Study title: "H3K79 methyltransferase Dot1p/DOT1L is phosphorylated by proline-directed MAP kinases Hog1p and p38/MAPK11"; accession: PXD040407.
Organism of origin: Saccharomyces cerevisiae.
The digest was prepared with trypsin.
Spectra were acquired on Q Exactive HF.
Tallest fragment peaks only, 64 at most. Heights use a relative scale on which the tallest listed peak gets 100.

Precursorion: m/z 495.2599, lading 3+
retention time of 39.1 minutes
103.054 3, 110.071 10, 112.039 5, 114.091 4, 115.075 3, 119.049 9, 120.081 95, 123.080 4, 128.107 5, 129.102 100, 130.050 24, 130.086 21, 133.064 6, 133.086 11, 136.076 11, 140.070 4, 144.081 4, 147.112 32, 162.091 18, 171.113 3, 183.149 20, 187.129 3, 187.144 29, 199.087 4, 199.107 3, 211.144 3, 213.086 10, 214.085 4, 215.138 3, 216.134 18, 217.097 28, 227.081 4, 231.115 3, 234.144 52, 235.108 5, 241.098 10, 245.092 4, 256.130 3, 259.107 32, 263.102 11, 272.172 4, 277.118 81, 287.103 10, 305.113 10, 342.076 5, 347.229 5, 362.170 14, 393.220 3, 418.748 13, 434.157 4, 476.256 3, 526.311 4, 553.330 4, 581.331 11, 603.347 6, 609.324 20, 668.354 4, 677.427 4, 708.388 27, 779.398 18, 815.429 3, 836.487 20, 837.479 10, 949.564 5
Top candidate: (+42.01)-DFETLKVDFLSK
Probability: 0.80
Alternatives: none found
Annotated peaks: y1 at 147.112, y2 at 234.144, y3 at 347.229, y5 at 609.324, y6 at 708.388, y7 at 836.487, y7^2 at 418.748, y8 at 949.564, b2 at 305.113, b3 at 434.157, y1-H2O at 129.102, y1-NH3 at 130.086, y2-H2O at 216.134, y10-H2O^2 at 581.331, b2-H2O at 287.103, a1 at 130.050, a2 at 277.118, TL-CO internal at 187.144, TL internal at 215.138, DF-CO internal at 235.108, DF internal at 263.102, VDF internal at 362.170, imm(F) at 120.081